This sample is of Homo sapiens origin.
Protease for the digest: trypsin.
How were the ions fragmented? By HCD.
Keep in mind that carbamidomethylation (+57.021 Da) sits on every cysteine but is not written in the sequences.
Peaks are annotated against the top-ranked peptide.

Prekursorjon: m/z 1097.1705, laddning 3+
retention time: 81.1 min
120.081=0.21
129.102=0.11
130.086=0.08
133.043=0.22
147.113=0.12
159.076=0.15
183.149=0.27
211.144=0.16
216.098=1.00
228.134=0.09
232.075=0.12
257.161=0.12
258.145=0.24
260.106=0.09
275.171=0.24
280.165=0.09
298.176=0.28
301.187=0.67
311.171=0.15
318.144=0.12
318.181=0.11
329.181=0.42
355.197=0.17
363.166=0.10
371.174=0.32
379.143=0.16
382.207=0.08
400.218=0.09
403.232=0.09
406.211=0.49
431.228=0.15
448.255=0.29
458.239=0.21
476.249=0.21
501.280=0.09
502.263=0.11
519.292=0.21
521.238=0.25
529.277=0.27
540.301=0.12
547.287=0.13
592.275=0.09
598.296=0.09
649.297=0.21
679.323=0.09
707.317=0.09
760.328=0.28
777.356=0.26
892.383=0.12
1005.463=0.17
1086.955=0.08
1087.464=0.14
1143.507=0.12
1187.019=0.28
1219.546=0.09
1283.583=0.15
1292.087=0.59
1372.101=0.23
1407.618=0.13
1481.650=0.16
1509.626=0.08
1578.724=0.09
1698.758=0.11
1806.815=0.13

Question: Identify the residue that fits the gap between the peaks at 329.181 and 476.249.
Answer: The spacing of 147.068 matches phenylalanine (F), whose residue mass is 147.068.

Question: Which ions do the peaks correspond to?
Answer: {"147.113": "y1 +K", "275.171": "y2 +Q", "406.211": "y3 +M", "521.238": "y4 +D", "592.275": "y5 +A", "649.297": "y6 +G", "777.356": "y7 +Q", "892.383": "y8 +D", "1005.463": "y9 +I", "1698.758": "y14", "1086.955": "y18++", "1143.507": "y19++ +L", "1187.019": "y20++ +S", "1292.087": "y22++ +PL", "1372.101": "y23++ +C", "1407.618": "y24++ +A", "159.076": "b2 +TG", "216.098": "b3 +G", "329.181": "b4 +L", "476.249": "b5 +F", "547.287": "b6 +A", "707.317": "b7 +C", "129.102": "y1-H2O", "130.086": "y1-NH3", "257.161": "y2-H2O", "258.145": "y2-NH3", "760.328": "y7-NH3", "679.323": "y12-H2O++", "1283.583": "y22-NH3++", "311.171": "b4-H2O", "458.239": "b5-H2O", "529.277": "b6-H2O", "301.187": "a4", "448.255": "a5", "519.292": "a6", "183.149": "PL-CO internal", "211.144": "PL internal", "228.134": "GGL internal", "232.075": "AC internal", "260.106": "MQ internal", "280.165": "PLS-H2O internal", "298.176": "PLS internal", "318.181": "GLF internal", "371.174": "CPL internal", "379.143": "FAC internal", "540.301": "PLSLE internal", "120.081": "F immonium", "133.043": "C(cam) immonium", "1087.464": "y18++ isotope"}

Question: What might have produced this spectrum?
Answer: TGGLFACPLSLEETDCYRVDIDQGADMQK
Probability: 99%

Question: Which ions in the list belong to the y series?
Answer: y1, y2, y3, y4, y5, y6, y7, y8, y9, y14, y18, y19, y20, y22, y23 and y24.

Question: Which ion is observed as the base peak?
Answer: The peak at m/z 216.098 comes from b3, that is, the first 3 residues (TGG), charge 1+.